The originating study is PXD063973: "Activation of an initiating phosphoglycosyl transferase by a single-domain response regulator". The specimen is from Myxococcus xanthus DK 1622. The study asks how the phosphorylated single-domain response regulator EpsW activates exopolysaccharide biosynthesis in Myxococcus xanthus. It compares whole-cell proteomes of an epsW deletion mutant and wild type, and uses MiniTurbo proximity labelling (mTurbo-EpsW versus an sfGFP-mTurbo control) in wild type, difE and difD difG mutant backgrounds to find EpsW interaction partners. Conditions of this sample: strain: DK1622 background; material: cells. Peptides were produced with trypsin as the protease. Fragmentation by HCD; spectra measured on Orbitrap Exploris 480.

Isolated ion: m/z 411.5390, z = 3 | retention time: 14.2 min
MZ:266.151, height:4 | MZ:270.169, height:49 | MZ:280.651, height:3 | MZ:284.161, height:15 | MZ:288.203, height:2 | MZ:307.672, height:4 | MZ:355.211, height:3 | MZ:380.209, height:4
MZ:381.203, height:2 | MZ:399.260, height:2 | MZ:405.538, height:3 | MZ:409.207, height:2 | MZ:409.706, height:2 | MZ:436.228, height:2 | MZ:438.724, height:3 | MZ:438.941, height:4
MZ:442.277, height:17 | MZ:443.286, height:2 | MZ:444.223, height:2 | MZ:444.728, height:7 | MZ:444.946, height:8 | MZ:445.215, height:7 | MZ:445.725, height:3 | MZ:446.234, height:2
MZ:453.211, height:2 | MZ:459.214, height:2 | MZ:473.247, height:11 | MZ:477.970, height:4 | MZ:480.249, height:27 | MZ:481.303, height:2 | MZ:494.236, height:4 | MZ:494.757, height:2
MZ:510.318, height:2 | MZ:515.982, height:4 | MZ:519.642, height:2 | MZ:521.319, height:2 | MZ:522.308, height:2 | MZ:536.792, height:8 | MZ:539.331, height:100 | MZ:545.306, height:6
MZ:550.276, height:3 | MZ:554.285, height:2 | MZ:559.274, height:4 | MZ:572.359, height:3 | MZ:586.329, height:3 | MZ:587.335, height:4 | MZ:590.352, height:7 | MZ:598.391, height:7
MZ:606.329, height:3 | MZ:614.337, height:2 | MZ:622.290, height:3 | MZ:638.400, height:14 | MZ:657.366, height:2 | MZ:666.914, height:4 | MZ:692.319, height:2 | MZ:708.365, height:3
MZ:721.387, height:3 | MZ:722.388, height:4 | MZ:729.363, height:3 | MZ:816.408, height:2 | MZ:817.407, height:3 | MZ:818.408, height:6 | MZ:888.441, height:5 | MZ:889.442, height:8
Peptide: C[Carbamidomethyl]LAELGERER, probability 90%
Monoisotopic mass: 1231.5979 Da; Intensity explained: 12%; Cleavages seen: 4 of 9; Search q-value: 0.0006; Protein match: Cyclic nucleotide-binding domain protein (MXAN_2521, Q1D9D3); Organism: Myxococcus xanthus; Measured neutral mass: 1231.595 Da; Order not shown by the fragments: L5-R10
Marked peaks: [(380.209, "y6^2+"), (888.441, "y7"), (444.728, "y7^2+"), (480.249, "y8^2+"), (536.792, "y9^2+"), (405.538, "precursor-H2O^3+")]
Likely also present: SPVPPAVR/2 at m/z 411.74, with b3 284.161, y4 442.277, y5 539.331, y6 638.400